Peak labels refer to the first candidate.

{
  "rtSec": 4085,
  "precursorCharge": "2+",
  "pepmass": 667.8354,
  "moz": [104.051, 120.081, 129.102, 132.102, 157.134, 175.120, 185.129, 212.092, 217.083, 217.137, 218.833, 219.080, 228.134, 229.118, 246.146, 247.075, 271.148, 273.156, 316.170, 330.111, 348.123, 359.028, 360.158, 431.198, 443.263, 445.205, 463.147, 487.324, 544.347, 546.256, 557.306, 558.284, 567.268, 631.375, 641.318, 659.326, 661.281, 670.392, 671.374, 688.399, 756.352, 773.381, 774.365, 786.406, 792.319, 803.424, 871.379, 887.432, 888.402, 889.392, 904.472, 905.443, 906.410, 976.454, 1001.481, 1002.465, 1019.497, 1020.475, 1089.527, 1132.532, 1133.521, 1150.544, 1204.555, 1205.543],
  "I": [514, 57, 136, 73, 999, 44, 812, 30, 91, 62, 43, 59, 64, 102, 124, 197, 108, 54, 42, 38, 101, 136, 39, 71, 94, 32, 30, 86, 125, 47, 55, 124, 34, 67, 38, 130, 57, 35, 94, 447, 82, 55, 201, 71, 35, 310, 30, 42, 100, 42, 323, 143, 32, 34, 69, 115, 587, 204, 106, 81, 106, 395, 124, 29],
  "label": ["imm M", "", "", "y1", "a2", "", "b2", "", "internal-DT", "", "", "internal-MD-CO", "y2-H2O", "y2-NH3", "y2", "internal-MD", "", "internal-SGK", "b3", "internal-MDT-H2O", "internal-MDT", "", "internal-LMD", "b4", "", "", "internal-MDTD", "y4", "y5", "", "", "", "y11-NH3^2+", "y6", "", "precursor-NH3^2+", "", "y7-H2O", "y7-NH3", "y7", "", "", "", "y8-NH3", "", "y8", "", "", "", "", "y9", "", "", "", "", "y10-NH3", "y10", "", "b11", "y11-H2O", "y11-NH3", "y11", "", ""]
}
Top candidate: ALMDTDGSGKLNL (99%)
PTMs: none | Formula: C55H95N15O21S | Monoisotopic mass: 1333.6548 Da | Error: +1.1 ppm | Matched intensity: 74% | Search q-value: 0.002 | Protein match: Calpain-3 (CAPN3, P20807) | Position in protein: 702-714 | Measured neutral mass: 1333.656 Da | Order taken from the database: A1-L2, K10-L11

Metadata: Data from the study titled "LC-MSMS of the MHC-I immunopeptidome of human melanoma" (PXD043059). The origin of the sample is Homo sapiens. Sample details: extract: MHC class I immunoprecipitated peptides. No protease digestion was performed before the peptides were measured. Source instrument: orbitrap.